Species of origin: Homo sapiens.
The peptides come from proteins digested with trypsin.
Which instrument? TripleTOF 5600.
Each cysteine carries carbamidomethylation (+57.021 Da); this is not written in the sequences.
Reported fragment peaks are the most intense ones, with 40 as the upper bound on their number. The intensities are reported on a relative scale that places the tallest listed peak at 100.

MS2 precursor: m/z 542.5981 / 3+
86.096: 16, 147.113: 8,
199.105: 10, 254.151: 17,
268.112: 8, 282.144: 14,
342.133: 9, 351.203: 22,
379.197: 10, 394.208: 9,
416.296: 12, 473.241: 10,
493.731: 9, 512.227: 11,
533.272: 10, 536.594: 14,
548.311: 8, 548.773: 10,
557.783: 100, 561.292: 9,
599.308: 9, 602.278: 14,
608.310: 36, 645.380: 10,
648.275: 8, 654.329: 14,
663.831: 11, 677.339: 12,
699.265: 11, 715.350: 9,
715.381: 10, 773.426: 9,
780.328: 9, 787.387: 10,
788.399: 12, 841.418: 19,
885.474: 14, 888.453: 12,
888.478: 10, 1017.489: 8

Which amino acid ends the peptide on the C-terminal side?
K = lysine.

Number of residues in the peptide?
The peptide is 14 residues long.

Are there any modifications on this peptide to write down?
Yes. Mods: cyclisation to pyroglutamate on the N-terminus.

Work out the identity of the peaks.
- y(1), 147.113
- y(3), 416.296
- y(5), 645.380
- y(6), 773.426
- y(7), 888.453
- y(8), 1017.489
- y(9)^2+, 557.783
- y(10)^2+, 608.310
- b(3), 282.144
- b(5), 512.227
- y(9)-18^2+, 548.773
- y(10)-18^2+, 599.308
- a(3), 254.151
- precursor-18^3+, 536.594
- immonium L/I, 86.096

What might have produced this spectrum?
[Gln->pyro-Glu]-QGIETPEDQNDLRK - very strong

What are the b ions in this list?
b3 and b5.

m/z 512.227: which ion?
The identity of the m/z 512.227 peak is b(5): the first 5 residues (QGIET), charge 1+.